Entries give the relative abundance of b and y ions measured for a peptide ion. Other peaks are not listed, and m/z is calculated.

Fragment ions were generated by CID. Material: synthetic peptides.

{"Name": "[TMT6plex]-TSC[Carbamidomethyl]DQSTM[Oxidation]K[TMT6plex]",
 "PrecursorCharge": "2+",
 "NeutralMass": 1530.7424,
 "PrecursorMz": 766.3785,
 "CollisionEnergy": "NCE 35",
 "msms": [
  {"mz": 331.218, "intensity": 6, "ann": "b1"},
  {"mz": 376.276, "intensity": 7, "ann": "y1"},
  {"mz": 418.250, "intensity": 4, "ann": "b2"},
  {"mz": 523.311, "intensity": 2, "ann": "y2"},
  {"mz": 578.281, "intensity": 5, "ann": "b3"},
  {"mz": 624.359, "intensity": 5, "ann": "y3"},
  {"mz": 693.307, "intensity": 100, "ann": "b4"},
  {"mz": 711.391, "intensity": 7, "ann": "y4"},
  {"mz": 821.366, "intensity": 10, "ann": "b5"},
  {"mz": 839.449, "intensity": 41, "ann": "y5"},
  {"mz": 908.398, "intensity": 6, "ann": "b6"},
  {"mz": 954.476, "intensity": 4, "ann": "y6"},
  {"mz": 1009.446, "intensity": 5, "ann": "b7"},
  {"mz": 1114.507, "intensity": 3, "ann": "y7"},
  {"mz": 1156.481, "intensity": 4, "ann": "b8"},
  {"mz": 1201.539, "intensity": 8, "ann": "y8"}
]}

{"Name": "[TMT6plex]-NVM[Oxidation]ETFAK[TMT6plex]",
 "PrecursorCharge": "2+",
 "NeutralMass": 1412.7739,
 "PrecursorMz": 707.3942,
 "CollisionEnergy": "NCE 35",
 "msms": [
  {"mz": 344.213, "intensity": 94, "ann": "b1"},
  {"mz": 376.276, "intensity": 75, "ann": "y1"},
  {"mz": 443.282, "intensity": 100, "ann": "b2"},
  {"mz": 447.313, "intensity": 59, "ann": "y2"},
  {"mz": 486.257, "intensity": 1, "ann": "y6^2"},
  {"mz": 535.791, "intensity": 1, "ann": "y7^2"},
  {"mz": 590.317, "intensity": 25, "ann": "b3"},
  {"mz": 594.381, "intensity": 54, "ann": "y3"},
  {"mz": 695.429, "intensity": 90, "ann": "y4"},
  {"mz": 719.360, "intensity": 35, "ann": "b4"},
  {"mz": 820.407, "intensity": 23, "ann": "b5"},
  {"mz": 824.472, "intensity": 52, "ann": "y5"},
  {"mz": 967.476, "intensity": 32, "ann": "b6"},
  {"mz": 971.507, "intensity": 59, "ann": "y6"},
  {"mz": 1038.513, "intensity": 42, "ann": "b7"},
  {"mz": 1070.575, "intensity": 41, "ann": "y7"}
]}

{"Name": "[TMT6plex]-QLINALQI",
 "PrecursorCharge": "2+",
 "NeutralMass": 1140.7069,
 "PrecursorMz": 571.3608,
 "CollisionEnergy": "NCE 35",
 "msms": [
  {"mz": 260.160, "intensity": 32, "ann": "y2"},
  {"mz": 358.229, "intensity": 3, "ann": "b1"},
  {"mz": 373.245, "intensity": 10, "ann": "y3"},
  {"mz": 444.282, "intensity": 6, "ann": "y4"},
  {"mz": 471.313, "intensity": 16, "ann": "b2"},
  {"mz": 558.325, "intensity": 16, "ann": "y5"},
  {"mz": 584.397, "intensity": 26, "ann": "b3"},
  {"mz": 698.440, "intensity": 13, "ann": "b4"},
  {"mz": 769.477, "intensity": 74, "ann": "b5"},
  {"mz": 784.493, "intensity": 6, "ann": "y7"},
  {"mz": 882.561, "intensity": 100, "ann": "b6"},
  {"mz": 1010.620, "intensity": 6, "ann": "b7"}
]}

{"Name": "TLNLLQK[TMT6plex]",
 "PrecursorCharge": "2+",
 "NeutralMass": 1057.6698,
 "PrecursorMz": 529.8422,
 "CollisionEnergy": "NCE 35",
 "msms": [
  {"mz": 215.139, "intensity": 3, "ann": "b2"},
  {"mz": 329.182, "intensity": 11, "ann": "b3"},
  {"mz": 376.276, "intensity": 46, "ann": "y1"},
  {"mz": 422.776, "intensity": 17, "ann": "y5^2"},
  {"mz": 442.266, "intensity": 23, "ann": "b4"},
  {"mz": 479.318, "intensity": 1, "ann": "y6^2"},
  {"mz": 504.334, "intensity": 100, "ann": "y2"},
  {"mz": 555.350, "intensity": 28, "ann": "b5"},
  {"mz": 617.418, "intensity": 48, "ann": "y3"},
  {"mz": 683.409, "intensity": 13, "ann": "b6"},
  {"mz": 730.502, "intensity": 9, "ann": "y4"},
  {"mz": 844.545, "intensity": 8, "ann": "y5"}
]}

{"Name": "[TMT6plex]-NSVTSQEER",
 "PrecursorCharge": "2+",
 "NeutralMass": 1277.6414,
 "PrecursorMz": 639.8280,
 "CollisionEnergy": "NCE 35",
 "msms": [
  {"mz": 304.162, "intensity": 61, "ann": "y2"},
  {"mz": 344.213, "intensity": 18, "ann": "b1"},
  {"mz": 424.709, "intensity": 1, "ann": "y7^2"},
  {"mz": 431.245, "intensity": 19, "ann": "b2"},
  {"mz": 433.204, "intensity": 3, "ann": "y3"},
  {"mz": 468.225, "intensity": 1, "ann": "y8^2"},
  {"mz": 530.314, "intensity": 32, "ann": "b3"},
  {"mz": 561.263, "intensity": 5, "ann": "y4"},
  {"mz": 648.295, "intensity": 5, "ann": "y5"},
  {"mz": 718.393, "intensity": 15, "ann": "b5"},
  {"mz": 749.342, "intensity": 21, "ann": "y6"},
  {"mz": 846.452, "intensity": 25, "ann": "b6"},
  {"mz": 848.411, "intensity": 15, "ann": "y7"},
  {"mz": 935.443, "intensity": 27, "ann": "y8"},
  {"mz": 975.494, "intensity": 100, "ann": "b7"},
  {"mz": 1104.537, "intensity": 38, "ann": "b8"}
]}

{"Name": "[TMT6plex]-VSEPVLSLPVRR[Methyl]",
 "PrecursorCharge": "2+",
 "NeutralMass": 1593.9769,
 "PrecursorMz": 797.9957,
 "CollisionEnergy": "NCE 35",
 "msms": [
  {"mz": 329.239, "intensity": 18, "ann": "b1"},
  {"mz": 345.236, "intensity": 2, "ann": "y2"},
  {"mz": 416.271, "intensity": 13, "ann": "b2"},
  {"mz": 477.316, "intensity": 1, "ann": "y8^2"},
  {"mz": 525.843, "intensity": 25, "ann": "y9^2"},
  {"mz": 541.357, "intensity": 7, "ann": "y4"},
  {"mz": 545.313, "intensity": 72, "ann": "b3"},
  {"mz": 590.364, "intensity": 3, "ann": "y10^2"},
  {"mz": 633.880, "intensity": 8, "ann": "y11^2"},
  {"mz": 642.366, "intensity": 3, "ann": "b4"},
  {"mz": 654.441, "intensity": 18, "ann": "y5"},
  {"mz": 703.932, "intensity": 33, "ann": "b11^2"},
  {"mz": 741.473, "intensity": 21, "ann": "y6"},
  {"mz": 854.518, "intensity": 17, "ann": "b6"},
  {"mz": 941.551, "intensity": 10, "ann": "b7"},
  {"mz": 953.625, "intensity": 3, "ann": "y8"},
  {"mz": 1050.678, "intensity": 52, "ann": "y9"},
  {"mz": 1054.635, "intensity": 17, "ann": "b8"},
  {"mz": 1151.687, "intensity": 1, "ann": "b9"},
  {"mz": 1179.721, "intensity": 2, "ann": "y10"},
  {"mz": 1250.756, "intensity": 5, "ann": "b10"},
  {"mz": 1266.753, "intensity": 10, "ann": "y11"},
  {"mz": 1406.857, "intensity": 100, "ann": "b11"}
]}

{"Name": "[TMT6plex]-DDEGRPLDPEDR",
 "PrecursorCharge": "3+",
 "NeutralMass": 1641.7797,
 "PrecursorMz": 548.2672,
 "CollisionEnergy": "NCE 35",
 "msms": [
  {"mz": 175.119, "intensity": 3, "ann": "y1"},
  {"mz": 290.146, "intensity": 10, "ann": "y2"},
  {"mz": 345.197, "intensity": 2, "ann": "b1"},
  {"mz": 401.698, "intensity": 10, "ann": "b5^2"},
  {"mz": 460.224, "intensity": 11, "ann": "b2"},
  {"mz": 516.241, "intensity": 43, "ann": "y4"},
  {"mz": 527.767, "intensity": 11, "ann": "y9^2"},
  {"mz": 564.280, "intensity": 100, "ann": "b8^2"},
  {"mz": 589.267, "intensity": 9, "ann": "b3"},
  {"mz": 592.289, "intensity": 6, "ann": "y10^2"},
  {"mz": 649.802, "intensity": 2, "ann": "y11^2"},
  {"mz": 677.328, "intensity": 10, "ann": "b10^2"},
  {"mz": 734.841, "intensity": 11, "ann": "b11^2"},
  {"mz": 744.352, "intensity": 1, "ann": "y6"},
  {"mz": 841.405, "intensity": 4, "ann": "y7"}
]}

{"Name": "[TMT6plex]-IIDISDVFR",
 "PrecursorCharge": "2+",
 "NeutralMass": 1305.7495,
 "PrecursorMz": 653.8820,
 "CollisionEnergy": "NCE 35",
 "msms": [
  {"mz": 322.187, "intensity": 2, "ann": "y2"},
  {"mz": 343.254, "intensity": 18, "ann": "b1"},
  {"mz": 421.256, "intensity": 74, "ann": "y3"},
  {"mz": 456.338, "intensity": 11, "ann": "b2"},
  {"mz": 536.283, "intensity": 2, "ann": "y4"},
  {"mz": 571.365, "intensity": 99, "ann": "b3"},
  {"mz": 623.315, "intensity": 6, "ann": "y5"},
  {"mz": 684.449, "intensity": 9, "ann": "b4"},
  {"mz": 736.399, "intensity": 98, "ann": "y6"},
  {"mz": 771.481, "intensity": 6, "ann": "b5"},
  {"mz": 851.426, "intensity": 16, "ann": "y7"},
  {"mz": 886.508, "intensity": 100, "ann": "b6"},
  {"mz": 964.510, "intensity": 38, "ann": "y8"},
  {"mz": 985.577, "intensity": 22, "ann": "b7"},
  {"mz": 1132.645, "intensity": 10, "ann": "b8"}
]}

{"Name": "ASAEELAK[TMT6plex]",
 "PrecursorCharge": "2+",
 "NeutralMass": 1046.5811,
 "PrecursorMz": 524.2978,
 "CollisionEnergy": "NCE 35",
 "msms": [
  {"mz": 230.114, "intensity": 4, "ann": "b3"},
  {"mz": 345.223, "intensity": 2, "ann": "y4^2"},
  {"mz": 359.156, "intensity": 6, "ann": "b4"},
  {"mz": 376.276, "intensity": 80, "ann": "y1"},
  {"mz": 409.745, "intensity": 3, "ann": "y5^2"},
  {"mz": 445.263, "intensity": 7, "ann": "y6^2"},
  {"mz": 447.313, "intensity": 100, "ann": "y2"},
  {"mz": 488.199, "intensity": 17, "ann": "b5"},
  {"mz": 488.779, "intensity": 7, "ann": "y7^2"},
  {"mz": 560.397, "intensity": 36, "ann": "y3"},
  {"mz": 601.283, "intensity": 46, "ann": "b6"},
  {"mz": 672.320, "intensity": 37, "ann": "b7"},
  {"mz": 689.440, "intensity": 19, "ann": "y4"},
  {"mz": 818.482, "intensity": 3, "ann": "y5"},
  {"mz": 889.519, "intensity": 1, "ann": "y6"}
]}

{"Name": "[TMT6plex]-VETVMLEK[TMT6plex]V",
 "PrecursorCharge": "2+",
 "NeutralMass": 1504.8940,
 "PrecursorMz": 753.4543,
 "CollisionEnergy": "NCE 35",
 "msms": [
  {"mz": 329.239, "intensity": 27, "ann": "b1"},
  {"mz": 458.281, "intensity": 46, "ann": "b2"},
  {"mz": 474.293, "intensity": 4, "ann": "y6^2"},
  {"mz": 475.344, "intensity": 57, "ann": "y2"},
  {"mz": 524.817, "intensity": 1, "ann": "y7^2"},
  {"mz": 559.329, "intensity": 40, "ann": "b3"},
  {"mz": 604.387, "intensity": 34, "ann": "y3"},
  {"mz": 658.397, "intensity": 53, "ann": "b4"},
  {"mz": 694.915, "intensity": 100, "ann": "b8^2"},
  {"mz": 717.471, "intensity": 42, "ann": "y4"},
  {"mz": 789.438, "intensity": 45, "ann": "b5"},
  {"mz": 848.511, "intensity": 75, "ann": "y5"},
  {"mz": 902.522, "intensity": 34, "ann": "b6"},
  {"mz": 947.580, "intensity": 30, "ann": "y6"},
  {"mz": 1031.564, "intensity": 51, "ann": "b7"},
  {"mz": 1048.627, "intensity": 59, "ann": "y7"},
  {"mz": 1177.670, "intensity": 56, "ann": "y8"}
]}

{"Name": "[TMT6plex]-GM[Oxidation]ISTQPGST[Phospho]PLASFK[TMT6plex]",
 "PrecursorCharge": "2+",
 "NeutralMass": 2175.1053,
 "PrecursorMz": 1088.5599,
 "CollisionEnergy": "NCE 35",
 "msms": [
  {"mz": 376.276, "intensity": 11, "ann": "y1"},
  {"mz": 434.227, "intensity": 3, "ann": "b2"},
  {"mz": 523.344, "intensity": 5, "ann": "y2"},
  {"mz": 547.311, "intensity": 6, "ann": "b3"},
  {"mz": 610.376, "intensity": 18, "ann": "y3"},
  {"mz": 634.343, "intensity": 3, "ann": "b4"},
  {"mz": 657.339, "intensity": 2, "ann": "y10^2"},
  {"mz": 681.413, "intensity": 9, "ann": "y4"},
  {"mz": 721.368, "intensity": 1, "ann": "y11^2"},
  {"mz": 735.391, "intensity": 8, "ann": "b5"},
  {"mz": 771.892, "intensity": 11, "ann": "y12^2"},
  {"mz": 794.497, "intensity": 1, "ann": "y5"},
  {"mz": 815.408, "intensity": 1, "ann": "y13^2"},
  {"mz": 863.449, "intensity": 45, "ann": "b6"},
  {"mz": 871.950, "intensity": 2, "ann": "y14^2"},
  {"mz": 891.550, "intensity": 100, "ann": "y6"},
  {"mz": 945.468, "intensity": 2, "ann": "y15^2"},
  {"mz": 960.502, "intensity": 7, "ann": "b7"},
  {"mz": 1017.524, "intensity": 5, "ann": "b8"},
  {"mz": 1072.564, "intensity": 4, "ann": "y7"},
  {"mz": 1104.556, "intensity": 5, "ann": "b9"},
  {"mz": 1159.596, "intensity": 2, "ann": "y8"},
  {"mz": 1216.618, "intensity": 7, "ann": "y9"},
  {"mz": 1285.570, "intensity": 1, "ann": "b10"},
  {"mz": 1313.670, "intensity": 34, "ann": "y10"},
  {"mz": 1495.707, "intensity": 3, "ann": "b12"},
  {"mz": 1542.777, "intensity": 2, "ann": "y12"},
  {"mz": 1566.744, "intensity": 5, "ann": "b13"},
  {"mz": 1629.809, "intensity": 3, "ann": "y13"},
  {"mz": 1742.893, "intensity": 1, "ann": "y14"},
  {"mz": 1800.844, "intensity": 3, "ann": "b15"}
]}

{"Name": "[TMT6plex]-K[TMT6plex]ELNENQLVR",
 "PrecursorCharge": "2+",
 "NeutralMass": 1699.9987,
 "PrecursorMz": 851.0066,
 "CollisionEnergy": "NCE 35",
 "msms": [
  {"mz": 274.187, "intensity": 2, "ann": "y2"},
  {"mz": 379.711, "intensity": 1, "ann": "y6^2"},
  {"mz": 387.271, "intensity": 3, "ann": "y3"},
  {"mz": 515.330, "intensity": 4, "ann": "y4"},
  {"mz": 536.824, "intensity": 2, "ann": "b5^2"},
  {"mz": 587.428, "intensity": 28, "ann": "b1"},
  {"mz": 593.845, "intensity": 18, "ann": "b6^2"},
  {"mz": 629.373, "intensity": 53, "ann": "y5"},
  {"mz": 657.875, "intensity": 100, "ann": "b7^2"},
  {"mz": 714.417, "intensity": 81, "ann": "b8^2"},
  {"mz": 716.471, "intensity": 35, "ann": "b2"},
  {"mz": 758.416, "intensity": 8, "ann": "y6"},
  {"mz": 763.951, "intensity": 52, "ann": "b9^2"},
  {"mz": 829.555, "intensity": 19, "ann": "b3"},
  {"mz": 872.458, "intensity": 14, "ann": "y7"},
  {"mz": 943.598, "intensity": 17, "ann": "b4"},
  {"mz": 985.543, "intensity": 38, "ann": "y8"},
  {"mz": 1072.640, "intensity": 44, "ann": "b5"},
  {"mz": 1114.585, "intensity": 28, "ann": "y9"},
  {"mz": 1186.683, "intensity": 11, "ann": "b6"},
  {"mz": 1314.742, "intensity": 9, "ann": "b7"},
  {"mz": 1427.826, "intensity": 11, "ann": "b8"},
  {"mz": 1526.894, "intensity": 37, "ann": "b9"}
]}

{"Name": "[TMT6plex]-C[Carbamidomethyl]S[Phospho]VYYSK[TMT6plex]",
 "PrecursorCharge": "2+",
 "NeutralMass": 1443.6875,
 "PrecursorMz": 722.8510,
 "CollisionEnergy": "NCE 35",
 "msms": [
  {"mz": 376.276, "intensity": 23, "ann": "y1"},
  {"mz": 390.201, "intensity": 34, "ann": "b1"},
  {"mz": 463.308, "intensity": 36, "ann": "y2"},
  {"mz": 557.199, "intensity": 11, "ann": "b2"},
  {"mz": 626.371, "intensity": 46, "ann": "y3"},
  {"mz": 656.268, "intensity": 9, "ann": "b3"},
  {"mz": 789.434, "intensity": 93, "ann": "y4"},
  {"mz": 819.331, "intensity": 28, "ann": "b4"},
  {"mz": 888.503, "intensity": 100, "ann": "y5"},
  {"mz": 982.394, "intensity": 17, "ann": "b5"},
  {"mz": 1055.501, "intensity": 8, "ann": "y6"},
  {"mz": 1069.426, "intensity": 4, "ann": "b6"}
]}